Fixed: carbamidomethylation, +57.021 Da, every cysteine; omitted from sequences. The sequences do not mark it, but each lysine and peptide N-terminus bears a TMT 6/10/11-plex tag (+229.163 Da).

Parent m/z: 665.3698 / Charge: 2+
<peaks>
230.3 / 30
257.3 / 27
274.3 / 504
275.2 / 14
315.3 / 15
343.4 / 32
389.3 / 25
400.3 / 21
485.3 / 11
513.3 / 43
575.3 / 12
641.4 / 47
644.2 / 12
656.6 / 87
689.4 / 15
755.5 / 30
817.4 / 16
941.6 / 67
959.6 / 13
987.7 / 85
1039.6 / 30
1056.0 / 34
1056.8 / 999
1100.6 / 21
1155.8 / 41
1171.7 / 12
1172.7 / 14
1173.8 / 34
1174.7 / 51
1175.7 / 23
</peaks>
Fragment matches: b8 at 1056.8, y2 at 274.3, precursor-H2O(2+) at 656.6, y9 at 987.7, b7 at 941.6, b4 at 641.4, b3 at 513.3, b9 at 1155.8, b1 at 343.4, b5 at 755.5, b8-NH3 at 1039.6, y2-NH3 at 257.3, y3 at 389.3, b2 at 400.3, a1 at 315.3
Hits:
* LGLQNGEDVR: confident, 99%
PTMs: only the fixed ones; Elemental formula: C53[13C]4H97N16[15N]O19; Precursor mass error: -0.1 ppm; Explained intensity: 87%; Taxon: Paratrimastix pyriformis; Stretches of unproven order: G6-E7

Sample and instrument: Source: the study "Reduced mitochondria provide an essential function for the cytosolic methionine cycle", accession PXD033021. Organism(s): Paratrimastix pyriformis. Proteolysis: trypsin. Instrument and fragmentation method: Orbitrap Fusion, CID. Fragment masses are of low resolution, good to about 0.5 m/z.